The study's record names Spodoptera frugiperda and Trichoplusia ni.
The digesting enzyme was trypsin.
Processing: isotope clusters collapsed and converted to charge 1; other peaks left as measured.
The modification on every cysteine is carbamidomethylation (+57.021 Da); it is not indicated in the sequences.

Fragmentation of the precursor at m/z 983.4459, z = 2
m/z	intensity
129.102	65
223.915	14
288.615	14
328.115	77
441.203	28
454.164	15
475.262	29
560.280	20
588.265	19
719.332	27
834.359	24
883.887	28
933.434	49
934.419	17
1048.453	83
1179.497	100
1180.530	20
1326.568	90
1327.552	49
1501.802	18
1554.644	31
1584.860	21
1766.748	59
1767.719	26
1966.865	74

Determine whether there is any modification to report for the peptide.
No.

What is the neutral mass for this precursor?
Neutral mass: 1964.877 Da; formula: (m/z − 1.00728) × 2.

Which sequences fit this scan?
AKPDDLFMDVDEDVSNR - 98%

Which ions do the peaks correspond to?
y10	1179.50
y11	1326.57
y9	1048.45
int(PDD)	328.12
y15	1766.75
y8	933.43
y4	475.26
y15(2+)	883.89
y6	719.33
y7	834.36
int(PDDLF)	588.27

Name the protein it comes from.
Centromere-associated protein E-like isoform X1 (LOC113507252, A0A7E5X0I2, Trichoplusia ni), residues 2712 to 2728.

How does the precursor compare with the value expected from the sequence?
The calculated m/z equals 983.4466; accordingly, the error equals -0.7 ppm.

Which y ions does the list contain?
y4, y6, y7, y8, y9, y10, y11 and y15.